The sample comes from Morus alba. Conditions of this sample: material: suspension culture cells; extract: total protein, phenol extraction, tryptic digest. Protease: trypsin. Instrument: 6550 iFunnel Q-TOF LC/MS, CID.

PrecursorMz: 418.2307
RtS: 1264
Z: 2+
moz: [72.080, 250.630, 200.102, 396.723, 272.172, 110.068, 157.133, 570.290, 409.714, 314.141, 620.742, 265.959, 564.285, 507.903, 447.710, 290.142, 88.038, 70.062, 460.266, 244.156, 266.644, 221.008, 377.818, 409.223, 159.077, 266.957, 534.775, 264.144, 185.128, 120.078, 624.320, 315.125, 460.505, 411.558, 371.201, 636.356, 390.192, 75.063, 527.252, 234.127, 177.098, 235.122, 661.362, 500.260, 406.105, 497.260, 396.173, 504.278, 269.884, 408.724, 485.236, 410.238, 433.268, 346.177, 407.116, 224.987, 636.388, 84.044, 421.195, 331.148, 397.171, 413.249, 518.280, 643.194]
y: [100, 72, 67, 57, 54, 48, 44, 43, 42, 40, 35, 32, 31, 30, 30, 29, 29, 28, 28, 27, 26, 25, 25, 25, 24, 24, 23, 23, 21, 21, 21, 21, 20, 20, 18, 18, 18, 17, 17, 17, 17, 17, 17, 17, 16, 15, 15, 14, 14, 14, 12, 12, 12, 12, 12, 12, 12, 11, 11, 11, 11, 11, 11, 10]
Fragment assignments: imm. P = 70.06; imm. V = 72.08; imm. H = 110.07; b2 = 200.10; y2 = 272.17; b3 = 314.14; y3 = 409.22; precursor-NH3++ = 409.71; b5 = 564.29; y5 = 636.36
Candidate: [Carbamyl]-GVNLHPR 0.80